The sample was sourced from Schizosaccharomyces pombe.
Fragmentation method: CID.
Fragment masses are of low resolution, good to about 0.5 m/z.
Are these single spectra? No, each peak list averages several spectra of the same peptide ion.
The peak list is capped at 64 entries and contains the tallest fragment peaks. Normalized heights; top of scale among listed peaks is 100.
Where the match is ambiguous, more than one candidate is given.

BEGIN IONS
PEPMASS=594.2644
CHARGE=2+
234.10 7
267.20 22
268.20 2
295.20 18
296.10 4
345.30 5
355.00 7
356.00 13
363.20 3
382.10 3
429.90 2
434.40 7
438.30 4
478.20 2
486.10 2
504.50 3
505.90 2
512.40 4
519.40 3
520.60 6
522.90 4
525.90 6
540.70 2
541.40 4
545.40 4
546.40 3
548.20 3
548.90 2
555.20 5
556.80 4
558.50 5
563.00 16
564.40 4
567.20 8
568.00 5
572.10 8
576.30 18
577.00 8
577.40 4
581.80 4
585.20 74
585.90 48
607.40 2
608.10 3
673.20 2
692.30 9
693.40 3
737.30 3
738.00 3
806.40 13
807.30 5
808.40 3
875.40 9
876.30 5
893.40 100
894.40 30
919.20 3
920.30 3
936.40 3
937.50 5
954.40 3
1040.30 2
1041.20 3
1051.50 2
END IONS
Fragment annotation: {"y2+ +SK": 234.10, "y3+ +E": 363.20, "y6+ +EEA": 692.30, "y7+ +N": 806.40, "y8+ +S": 893.40, "b2+ +FF": 295.20, "b3+ +S": 382.10, "b8+": 954.40, "y8-H2O+": 875.40, "b4-H2O+": 478.20, "b6-NH3+": 737.30, "b8-H2O+": 936.40, "a2+": 267.20, "precursor-H2O++": 585.20, "y6+ 13C": 693.40, "y8+ 13C": 894.40}
Putative IDs:
- FFSNEEAESK, probability 0.99
Chemical formula: C52H74N12O20
Monoisotopic mass: 1186.5142 Da
Explained intensity: 53%
Backbone bonds with an ion: 5 of 9
Order not shown by the fragments: E5-A7, S9-K10